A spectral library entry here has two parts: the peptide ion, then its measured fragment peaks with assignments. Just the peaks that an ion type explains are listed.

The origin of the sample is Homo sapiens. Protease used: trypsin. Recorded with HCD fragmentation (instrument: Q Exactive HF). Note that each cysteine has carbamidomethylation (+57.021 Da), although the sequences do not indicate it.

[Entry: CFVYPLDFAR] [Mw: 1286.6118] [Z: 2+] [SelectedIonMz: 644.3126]
#m/z	Intensity	label
120.0809	14	imm F
133.0431	15	a1
136.0755	7	imm Y
158.0921	2	y1-NH3
175.1190	11	y1
219.1485	2	FV-CO internal
247.1446	2	FV internal
280.1112	100	a2
290.0957	3	b2-H2O
308.1059	53	b2
326.1697	6	PLD internal
359.6981	4	y6++
379.1794	7	a3
393.2241	22	y3
407.1743	34	b3
508.2514	4	y4
544.2778	3	PLDFA internal
621.3351	4	y5
701.3618	5	y6-NH3
718.3879	63	y6
864.4188	4	y7-NH3
881.4502	50	y7
980.5187	36	y8
$$$$
Estimated probability: 99%